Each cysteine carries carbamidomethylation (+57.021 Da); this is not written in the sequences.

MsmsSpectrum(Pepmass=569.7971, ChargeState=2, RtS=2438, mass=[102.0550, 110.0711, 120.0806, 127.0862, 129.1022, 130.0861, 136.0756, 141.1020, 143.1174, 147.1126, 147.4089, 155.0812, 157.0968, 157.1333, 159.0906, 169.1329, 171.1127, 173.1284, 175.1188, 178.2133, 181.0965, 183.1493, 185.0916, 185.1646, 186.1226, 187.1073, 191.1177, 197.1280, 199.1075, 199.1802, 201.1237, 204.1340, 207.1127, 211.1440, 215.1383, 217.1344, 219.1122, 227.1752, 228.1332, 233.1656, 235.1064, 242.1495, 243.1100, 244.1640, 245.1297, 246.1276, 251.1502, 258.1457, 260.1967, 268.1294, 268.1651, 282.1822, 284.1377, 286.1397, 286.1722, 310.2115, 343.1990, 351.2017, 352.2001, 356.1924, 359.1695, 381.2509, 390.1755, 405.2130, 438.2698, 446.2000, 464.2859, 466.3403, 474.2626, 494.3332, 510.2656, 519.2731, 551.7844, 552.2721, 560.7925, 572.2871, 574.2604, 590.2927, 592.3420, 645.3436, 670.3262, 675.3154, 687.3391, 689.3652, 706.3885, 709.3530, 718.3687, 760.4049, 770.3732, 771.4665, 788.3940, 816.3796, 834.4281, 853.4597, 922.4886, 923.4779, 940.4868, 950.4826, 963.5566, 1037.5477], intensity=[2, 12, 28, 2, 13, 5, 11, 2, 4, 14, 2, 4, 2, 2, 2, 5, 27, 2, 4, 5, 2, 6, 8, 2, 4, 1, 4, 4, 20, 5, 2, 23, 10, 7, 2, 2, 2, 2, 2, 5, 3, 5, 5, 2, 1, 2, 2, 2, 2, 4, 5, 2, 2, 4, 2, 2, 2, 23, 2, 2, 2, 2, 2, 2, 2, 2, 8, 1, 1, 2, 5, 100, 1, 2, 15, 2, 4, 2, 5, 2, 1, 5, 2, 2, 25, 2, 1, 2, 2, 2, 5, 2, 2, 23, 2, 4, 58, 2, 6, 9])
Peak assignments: 120.08 [immonium F]; 129.10 [y1-H2O]; 130.09 [y1-NH3]; 147.11 [y1]; 157.10 [int PS-CO]; 171.11 [a2]; 181.10 [b2-H2O]; 185.09 [int PS]; 186.12 [y2-H2O]; 187.11 [y2-NH3]; 199.11 [b2]; 204.13 [y2]; 207.11 [int SF-CO]; 235.11 [int SF]; 242.15 [int QL]; 243.11 [int NQ]; 258.15 [a3]; 268.13 [b3-H2O]; 286.14 [b3]; 351.20 [y3]; 352.20 [y3 isotope]; 356.19 [int NQL]; 390.18 [int FNQ]; 446.20 [int PSFN]; 464.29 [y4]; 510.27 [y9-H2O++]; 519.27 [y9++]; 560.79 [parent-H2O++]; 574.26 [int PSFNQ]; 592.34 [y5]; 675.32 [b6]; 687.34 [int PSFNQL]; 689.37 [y6-NH3]; 706.39 [y6]; 760.40 [a7]; 788.39 [b7]; 853.46 [y7]; 940.49 [y8]; 1037.55 [y9]
Potential peptides: {"TPSFNQLFGK": 0.99}
Mods: none; Calculated mass: 1137.5819 Da; Mass error: -1.9 ppm; Precursor neutral mass: 1137.580 Da; Peptide ends: one end was not made by the enzyme; Residues the ladder does not order: none

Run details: Sample conditions: run type: standard; material: synthetic tryptic peptide pool. Acquisition: HCD on Orbitrap Fusion ETD. These are synthetic peptides, not a digest.